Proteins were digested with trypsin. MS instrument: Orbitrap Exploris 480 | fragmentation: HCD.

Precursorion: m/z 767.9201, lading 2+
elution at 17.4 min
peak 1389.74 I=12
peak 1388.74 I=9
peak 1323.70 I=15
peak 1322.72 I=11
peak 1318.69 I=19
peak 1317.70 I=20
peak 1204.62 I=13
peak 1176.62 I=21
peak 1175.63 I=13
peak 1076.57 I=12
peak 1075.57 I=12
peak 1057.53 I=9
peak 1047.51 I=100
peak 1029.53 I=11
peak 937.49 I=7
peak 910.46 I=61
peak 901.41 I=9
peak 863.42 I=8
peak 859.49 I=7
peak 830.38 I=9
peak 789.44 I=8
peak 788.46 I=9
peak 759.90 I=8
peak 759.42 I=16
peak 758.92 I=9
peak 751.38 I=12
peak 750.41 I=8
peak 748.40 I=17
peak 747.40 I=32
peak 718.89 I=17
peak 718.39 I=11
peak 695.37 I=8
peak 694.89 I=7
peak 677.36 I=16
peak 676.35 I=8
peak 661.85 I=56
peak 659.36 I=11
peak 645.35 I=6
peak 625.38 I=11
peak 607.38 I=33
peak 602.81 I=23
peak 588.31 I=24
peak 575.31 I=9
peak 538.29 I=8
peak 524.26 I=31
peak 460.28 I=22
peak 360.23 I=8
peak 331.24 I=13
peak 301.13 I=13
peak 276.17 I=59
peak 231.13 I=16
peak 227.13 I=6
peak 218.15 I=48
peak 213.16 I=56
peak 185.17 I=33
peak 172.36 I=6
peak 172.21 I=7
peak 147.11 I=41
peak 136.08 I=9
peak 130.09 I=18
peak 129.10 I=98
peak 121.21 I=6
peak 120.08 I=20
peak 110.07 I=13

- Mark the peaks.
    110.07 immonium H
  120.08 immonium F
  129.10 y1-H2O
  130.09 y1-NH3
  136.08 immonium Y
  147.11 y1
  185.17 a2
  213.16 b2
  218.15 y2
  276.17 FK internal
  301.13 HY internal
  331.24 y3
  360.23 b3
  460.28 y4
  524.26 y9++
  538.29 b9++
  575.31 y5
  588.31 y10++
  602.81 b10++
  607.38 b5-H2O
  625.38 b5
  659.36 b11++
  661.85 y11++
  676.35 y6
  718.39 y12++
  718.89 y12++ 13C
  747.40 y7
  758.92 precursor-H2O++
  759.42 precursor-NH3++
  788.46 b6
  859.49 b7
  910.46 y8
  1047.51 y9
  1075.57 b9
  1076.57 b9 13C
  1175.63 y10
  1176.62 a10
  1204.62 b10
  1317.70 b11
  1388.74 b12
  1389.74 b12 13C

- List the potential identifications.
  VLFKHYATDELAK
Assignment confidence: 0.99

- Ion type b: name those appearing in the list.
  b2, b3, b5, b6, b7, b9, b10, b11 and b12.

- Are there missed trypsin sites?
  It contains 1, located after K4.

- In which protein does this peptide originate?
  Disulfide bond formation protein DsbA (C3Y92_17285, A0A4P6HRN0, Solidesulfovibrio carbinolicus), residues 128 to 140.

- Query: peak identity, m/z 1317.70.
  The peak at m/z 1317.70 belongs to b11, i.e. the first 11 residues (VLFKHYATDEL), charge 1+.